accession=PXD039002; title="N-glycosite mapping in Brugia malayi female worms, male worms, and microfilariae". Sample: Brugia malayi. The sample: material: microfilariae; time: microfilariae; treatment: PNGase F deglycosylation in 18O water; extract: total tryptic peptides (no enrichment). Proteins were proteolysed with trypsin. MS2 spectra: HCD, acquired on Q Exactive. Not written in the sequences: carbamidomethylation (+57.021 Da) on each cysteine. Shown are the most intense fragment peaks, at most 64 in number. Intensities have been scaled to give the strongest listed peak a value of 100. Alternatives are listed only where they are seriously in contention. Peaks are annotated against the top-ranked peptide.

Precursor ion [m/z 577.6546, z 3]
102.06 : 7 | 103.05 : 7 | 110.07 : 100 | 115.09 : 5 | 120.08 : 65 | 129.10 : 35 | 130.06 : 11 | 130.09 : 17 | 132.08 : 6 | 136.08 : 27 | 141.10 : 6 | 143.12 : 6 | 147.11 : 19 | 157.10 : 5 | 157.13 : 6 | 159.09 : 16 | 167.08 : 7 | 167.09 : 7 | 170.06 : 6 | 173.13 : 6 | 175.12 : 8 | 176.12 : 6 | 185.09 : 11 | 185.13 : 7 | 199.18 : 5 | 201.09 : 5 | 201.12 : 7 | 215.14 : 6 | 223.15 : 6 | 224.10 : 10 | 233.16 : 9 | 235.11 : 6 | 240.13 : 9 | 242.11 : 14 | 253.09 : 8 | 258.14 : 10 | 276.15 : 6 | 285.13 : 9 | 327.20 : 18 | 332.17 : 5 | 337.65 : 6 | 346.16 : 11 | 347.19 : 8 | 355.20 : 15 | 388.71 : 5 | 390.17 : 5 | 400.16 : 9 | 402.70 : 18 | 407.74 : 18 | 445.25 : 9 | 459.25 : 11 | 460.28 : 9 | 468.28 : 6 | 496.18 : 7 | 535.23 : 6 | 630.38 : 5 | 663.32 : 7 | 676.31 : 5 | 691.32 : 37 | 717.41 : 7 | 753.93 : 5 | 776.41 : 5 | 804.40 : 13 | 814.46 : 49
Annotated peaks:
147.11: y1+ +K
276.15: y2+ +E
347.19: y3+ +A
460.28: y4+ +I
630.38: y6+ +GI
717.41: y7+ +S
814.46: y8+ +P
407.74: y8++
691.32: b5+
346.16: b5++
804.40: b6+ +I
402.70: b6++
459.25: b7++ +I
129.10: y1-H2O+
130.09: y1-NH3+
258.14: y2-H2O+
390.17: b3-NH3+
337.65: b5-NH3++
663.32: a5+
776.41: a6+
157.10: internal-PS-CO
157.13: internal-IA-CO
167.08: internal-PS-H2O
185.09: internal-PS
185.13: internal-IA
201.09: internal-AE
224.10: internal-PSG-H2O
242.11: internal-PSG
285.13: internal-FH
355.20: internal-IPSG
400.16: internal-DFH
468.28: internal-PSGII
102.06: immonium E
110.07: immonium H
120.08: immonium F
136.08: immonium Y
Interpretation: KYDFHIIPSGIIAEK (almost certain, 99%)
Modifications: none
Chemical formula: C82H127N19O22
Calculated monoisotopic mass: 1729.9403 Da
Mass error: +1.0 ppm
Intensity explained: 74%
Bonds covered: 9 of 14
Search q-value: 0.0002
Precursor neutral mass: 1729.942 Da